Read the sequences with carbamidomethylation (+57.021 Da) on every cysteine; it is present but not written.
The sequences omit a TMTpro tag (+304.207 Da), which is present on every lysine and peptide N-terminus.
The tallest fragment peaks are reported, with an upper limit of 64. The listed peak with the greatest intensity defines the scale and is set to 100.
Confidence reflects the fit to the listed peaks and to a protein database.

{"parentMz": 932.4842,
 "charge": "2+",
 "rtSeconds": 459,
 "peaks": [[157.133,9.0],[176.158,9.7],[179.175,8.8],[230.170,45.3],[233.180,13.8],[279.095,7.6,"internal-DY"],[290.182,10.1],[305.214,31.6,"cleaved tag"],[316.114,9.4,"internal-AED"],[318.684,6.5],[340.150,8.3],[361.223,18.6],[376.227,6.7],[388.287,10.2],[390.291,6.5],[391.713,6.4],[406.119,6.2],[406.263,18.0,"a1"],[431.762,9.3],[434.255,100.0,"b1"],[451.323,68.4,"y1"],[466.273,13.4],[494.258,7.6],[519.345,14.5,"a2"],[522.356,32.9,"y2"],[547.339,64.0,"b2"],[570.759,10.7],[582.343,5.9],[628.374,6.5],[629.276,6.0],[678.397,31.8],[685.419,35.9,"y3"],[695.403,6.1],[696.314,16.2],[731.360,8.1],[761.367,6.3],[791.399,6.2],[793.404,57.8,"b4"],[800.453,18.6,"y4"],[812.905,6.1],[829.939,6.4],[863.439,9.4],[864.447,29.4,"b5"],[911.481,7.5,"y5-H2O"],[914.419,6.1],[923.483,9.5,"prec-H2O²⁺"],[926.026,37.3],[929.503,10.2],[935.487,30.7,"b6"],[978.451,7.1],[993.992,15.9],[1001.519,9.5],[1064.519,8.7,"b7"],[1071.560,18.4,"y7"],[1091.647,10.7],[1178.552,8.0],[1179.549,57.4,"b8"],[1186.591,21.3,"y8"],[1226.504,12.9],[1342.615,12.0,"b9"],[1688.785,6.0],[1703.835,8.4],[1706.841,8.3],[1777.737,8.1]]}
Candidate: EIMDAAEDYAK (confidence 0.99)
Mods: only the fixed ones
Calculated monoisotopic mass: 1862.9581 Da
Precursor error: -2.3 ppm
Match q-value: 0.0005
Source protein: Aspartate--tRNA ligase, cytoplasmic (DARS1, P14868)
Position in protein: 16-26
Protein's organism: Homo sapiens

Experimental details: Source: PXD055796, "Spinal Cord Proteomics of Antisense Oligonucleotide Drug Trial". Sample source (organism): Homo sapiens. Sample details: run type: fraction series; material: spinal cord tissue; extract: high-pH reversed-phase peptide fraction; fraction: 49. Cleaved with trypsin. Setup: Orbitrap Astral, HCD.